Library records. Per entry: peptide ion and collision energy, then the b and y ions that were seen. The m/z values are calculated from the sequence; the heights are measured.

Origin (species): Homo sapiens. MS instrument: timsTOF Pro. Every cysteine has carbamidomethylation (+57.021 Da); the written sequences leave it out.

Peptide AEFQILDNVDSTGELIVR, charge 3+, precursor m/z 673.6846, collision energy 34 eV
```
315.20|4.3 <y5++>
394.24|100.0 <y7++>
476.21|26.1 <b4+>
500.36|43.0 <y4+>
629.40|53.6 <y5+>
659.34|22.2 <y12++>
686.42|27.1 <y6+>
702.38|37.2 <b6+>
787.47|45.4 <y7+>
874.50|28.5 <y8+>
989.53|39.6 <y9+>
```

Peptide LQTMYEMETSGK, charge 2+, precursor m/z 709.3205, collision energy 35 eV
```
392.21|72.6 <y4+>
521.26|100.0 <y5+>
652.30|16.8 <y6+>
781.34|85.8 <y7+>
944.40|81.4 <y8+>
1075.44|34.5 <y9+>
1176.49|44.2 <y10+>
```

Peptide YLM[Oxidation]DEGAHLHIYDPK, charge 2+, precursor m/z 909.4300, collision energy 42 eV
```
244.17|100.0 <y2+>
424.19|60.2 <b3+>
522.26|86.7 <y4+>
539.22|57.3 <b4+>
635.34|45.5 <y5+>
725.28|39.9 <b6+>
772.40|58.1 <y6+>
885.48|44.8 <y7+>
933.38|59.4 <b8+>
1046.46|32.2 <b9+>
1150.60|47.6 <y10+>
1183.52|37.1 <b10+>
1394.67|16.8 <y12+>
1574.69|26.6 <b13+>
```

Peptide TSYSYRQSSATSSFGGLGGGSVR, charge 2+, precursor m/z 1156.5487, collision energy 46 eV
```
532.28|71.4 <y6+>
702.39|75.5 <y8+>
973.44|12.9 <b8+>
1060.47|25.9 <b9+>
1080.54|30.6 <y12+>
1181.59|100.0 <y13+>
1252.63|42.8 <y14+>
1426.69|17.7 <y16+>
1554.75|28.6 <y17+>
```

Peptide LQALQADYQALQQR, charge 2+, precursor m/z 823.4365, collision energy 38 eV
```
313.19|85.6 <b3+>
426.27|48.0 <b4+>
431.24|45.6 <y3+>
544.32|63.2 <y4+>
554.33|100.0 <b5+>
615.36|71.2 <y5+>
625.37|39.2 <b6+>
740.39|60.0 <b7+>
743.42|68.8 <y6+>
906.48|60.0 <y7+>
1021.51|53.6 <y8+>
1092.54|84.8 <y9+>
1220.60|48.8 <y10+>
1333.69|38.4 <y11+>
```

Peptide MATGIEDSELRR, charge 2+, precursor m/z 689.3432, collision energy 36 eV
```
203.08|100.0 <b2+>
603.28|75.0 <b6+>
660.38|81.4 <y5+>
718.31|81.4 <b7+>
775.41|65.3 <y6+>
904.45|81.4 <y7+>
1074.55|29.0 <y9+>
1175.60|35.5 <y10+>
1203.57|7.3 <b11+>
```

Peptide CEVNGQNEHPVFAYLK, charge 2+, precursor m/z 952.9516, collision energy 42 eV
```
290.08|100.0 <b2+>
494.30|88.8 <y4+>
641.37|63.6 <y5+>
740.43|72.9 <y6+>
837.49|35.5 <y7+>
974.55|29.9 <y8+>
1068.42|63.6 <b9+>
1217.63|70.1 <y10+>
1645.71|21.5 <b14+>
```

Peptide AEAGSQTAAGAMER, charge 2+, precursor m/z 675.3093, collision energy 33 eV
```
435.20|57.3 <y3+>
506.24|90.0 <y4+>
563.26|100.0 <y5+>
634.30|85.4 <y6+>
645.28|50.9 <b7+>
705.33|42.7 <y7+>
716.32|75.4 <b8+>
806.38|70.0 <y8+>
844.38|58.2 <b10+>
934.44|62.7 <y9+>
1021.47|53.6 <y10+>
1078.49|77.3 <y11+>
1149.53|56.3 <y12+>
```

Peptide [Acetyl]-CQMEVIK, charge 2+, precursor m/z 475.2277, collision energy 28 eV
```
260.20|100.0 <y2+>
359.27|58.6 <y3+>
488.31|72.7 <y4+>
619.35|26.7 <y5+>
747.41|39.3 <y6+>
803.34|38.0 <b6+>
```

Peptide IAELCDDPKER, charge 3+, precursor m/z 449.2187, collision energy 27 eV
```
265.16|100.0 <y4++>
304.16|38.4 <y2+>
380.19|49.0 <y6++>
432.26|64.6 <y3+>
460.20|65.1 <y7++>
516.74|61.6 <y8++>
529.31|73.2 <y4+>
616.78|78.8 <y10++>
644.34|66.7 <y5+>
759.36|52.5 <y6+>
919.39|68.2 <y7+>
1032.48|54.1 <y8+>
```

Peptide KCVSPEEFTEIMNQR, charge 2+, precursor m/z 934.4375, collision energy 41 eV
```
388.20|100.0 <b3+>
475.23|81.2 <b4+>
548.26|29.2 <y4+>
661.35|52.8 <y5+>
790.39|69.8 <y6+>
830.37|68.8 <b7+>
891.44|51.9 <y7+>
1038.50|90.6 <y8+>
1393.64|56.6 <y11+>
1480.67|66.0 <y12+>
```

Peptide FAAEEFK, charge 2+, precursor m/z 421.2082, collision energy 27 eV
```
290.15|38.5 <b3+>
294.18|38.5 <y2+>
423.22|47.1 <y3+>
548.24|53.9 <b5+>
552.27|51.6 <y4+>
623.30|100.0 <y5+>
694.34|87.4 <y6+>
```

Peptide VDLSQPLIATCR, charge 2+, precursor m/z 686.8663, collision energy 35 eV
```
328.19|20.1 <b3+>
415.22|20.6 <b4+>
436.20|19.9 <y3+>
507.23|24.7 <y4+>
543.28|24.7 <b5+>
620.32|33.3 <y5+>
640.33|30.9 <b6+>
733.40|18.0 <y6+>
830.46|100.0 <y7+>
866.50|16.3 <b8+>
958.51|2.4 <y8+>
1045.55|17.3 <y9+>
1158.63|20.6 <y10+>
1273.66|13.4 <y11+>
```

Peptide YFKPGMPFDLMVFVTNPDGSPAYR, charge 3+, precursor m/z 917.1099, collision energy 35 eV
```
431.71|84.4 <y8++>
506.27|38.5 <y4+>
593.30|50.8 <y5+>
650.33|75.4 <y6+>
662.32|100.0 <y12++>
724.35|75.4 <b6+>
765.35|26.2 <y7+>
787.38|15.6 <b13++>
836.92|62.3 <b14++>
862.41|66.4 <y8+>
891.43|76.2 <y16++>
944.46|57.4 <b16++>
1077.50|41.8 <y10+>
1083.50|39.4 <b9+>
1122.53|67.2 <b20++>
1156.05|40.2 <y21++>
1176.56|36.1 <y11+>
1196.58|22.9 <b10+>
1327.62|29.5 <b11+>
1422.70|45.1 <y13+>
1573.76|20.5 <b13+>
```